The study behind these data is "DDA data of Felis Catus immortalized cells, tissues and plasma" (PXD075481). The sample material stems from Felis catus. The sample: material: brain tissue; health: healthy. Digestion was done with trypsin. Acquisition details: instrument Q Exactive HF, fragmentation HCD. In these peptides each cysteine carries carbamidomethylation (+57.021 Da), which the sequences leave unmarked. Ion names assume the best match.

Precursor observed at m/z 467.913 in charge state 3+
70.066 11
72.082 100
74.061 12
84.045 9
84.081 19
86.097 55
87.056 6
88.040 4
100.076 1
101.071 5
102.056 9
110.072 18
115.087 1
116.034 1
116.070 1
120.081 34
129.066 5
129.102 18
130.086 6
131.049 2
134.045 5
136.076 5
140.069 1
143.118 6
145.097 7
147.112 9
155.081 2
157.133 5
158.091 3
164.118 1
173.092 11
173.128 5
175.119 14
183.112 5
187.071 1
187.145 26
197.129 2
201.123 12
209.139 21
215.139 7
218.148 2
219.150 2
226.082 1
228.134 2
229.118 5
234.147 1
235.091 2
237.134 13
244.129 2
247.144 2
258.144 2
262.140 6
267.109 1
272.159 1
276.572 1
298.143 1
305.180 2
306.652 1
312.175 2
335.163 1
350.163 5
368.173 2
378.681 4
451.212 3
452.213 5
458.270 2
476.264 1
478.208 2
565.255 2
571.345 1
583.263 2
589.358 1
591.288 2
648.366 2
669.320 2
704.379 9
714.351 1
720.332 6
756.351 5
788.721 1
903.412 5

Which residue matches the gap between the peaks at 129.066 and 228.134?
The two peaks differ by 99.068; this matches valine (V), residue mass 99.068.

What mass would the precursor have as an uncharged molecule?
M = (m/z − 1.00728) × 3 = 1400.717 Da.

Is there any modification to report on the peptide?
None to report.

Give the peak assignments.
{"72.082": "V immonium", "74.061": "T immonium", "101.071": "a2+", "110.072": "H immonium", "120.081": "F immonium", "129.066": "b2+", "136.076": "Y immonium", "158.091": "y1-NH3+", "175.119": "y1+", "228.134": "b3+", "258.144": "int GVT", "272.159": "int VTA", "298.143": "y4-NH3++", "306.652": "y4++", "312.175": "y2+", "335.163": "y5++", "378.681": "y6++", "452.213": "y7++", "669.320": "y5+", "756.351": "y6+", "903.412": "y7+"}

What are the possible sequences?
AGVTAVFSGHYHR, near certain, 99%

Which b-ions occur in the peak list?
b2 and b3.

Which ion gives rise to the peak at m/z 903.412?
The peak at m/z 903.412 belongs to y7+, i.e. the last 7 residues (FSGHYHR), charge 1+.